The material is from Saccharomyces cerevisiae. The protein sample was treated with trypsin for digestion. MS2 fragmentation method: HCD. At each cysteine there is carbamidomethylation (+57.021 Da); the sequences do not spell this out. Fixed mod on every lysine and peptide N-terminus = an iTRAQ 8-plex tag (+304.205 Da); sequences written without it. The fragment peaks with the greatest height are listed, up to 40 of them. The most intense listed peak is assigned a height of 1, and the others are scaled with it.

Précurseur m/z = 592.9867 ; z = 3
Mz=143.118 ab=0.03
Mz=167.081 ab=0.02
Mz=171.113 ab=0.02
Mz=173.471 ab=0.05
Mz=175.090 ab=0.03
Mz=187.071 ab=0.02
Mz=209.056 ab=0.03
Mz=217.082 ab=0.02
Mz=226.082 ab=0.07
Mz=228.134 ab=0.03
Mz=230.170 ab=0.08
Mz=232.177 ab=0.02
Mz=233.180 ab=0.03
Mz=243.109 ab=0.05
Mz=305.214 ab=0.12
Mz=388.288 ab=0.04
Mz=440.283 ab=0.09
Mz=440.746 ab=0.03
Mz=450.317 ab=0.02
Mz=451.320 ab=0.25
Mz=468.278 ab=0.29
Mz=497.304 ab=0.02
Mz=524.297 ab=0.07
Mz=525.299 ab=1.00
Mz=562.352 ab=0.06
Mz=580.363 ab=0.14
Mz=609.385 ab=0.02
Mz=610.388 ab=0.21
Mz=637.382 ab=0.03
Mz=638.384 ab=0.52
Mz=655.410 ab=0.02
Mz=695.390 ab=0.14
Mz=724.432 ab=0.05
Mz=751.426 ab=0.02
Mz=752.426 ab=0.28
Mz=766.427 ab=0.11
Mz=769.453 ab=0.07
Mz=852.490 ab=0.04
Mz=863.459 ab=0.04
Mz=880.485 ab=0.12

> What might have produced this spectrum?
YGLNQMADEK 0.99

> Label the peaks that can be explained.
- 451.320: y(1)
- 580.363: y(2)
- 695.390: y(3)
- 766.427: y(4)
- 468.278: b(1)
- 525.299: b(2)
- 638.384: b(3)
- 752.426: b(4)
- 880.485: b(5)
- 562.352: y(2)-18
- 863.459: b(5)-17
- 440.283: a(1)
- 497.304: a(2)
- 610.388: a(3)
- 724.432: a(4)
- 852.490: a(5)
- 143.118: internal GL-28
- 171.113: internal GL
- 187.071: internal AD
- 228.134: internal LN
- 243.109: internal NQ
- 305.214: tag ion

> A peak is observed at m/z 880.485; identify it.
You are looking at b(5) at m/z 880.485, which corresponds to the first 5 residues (YGLNQ), charge 1+.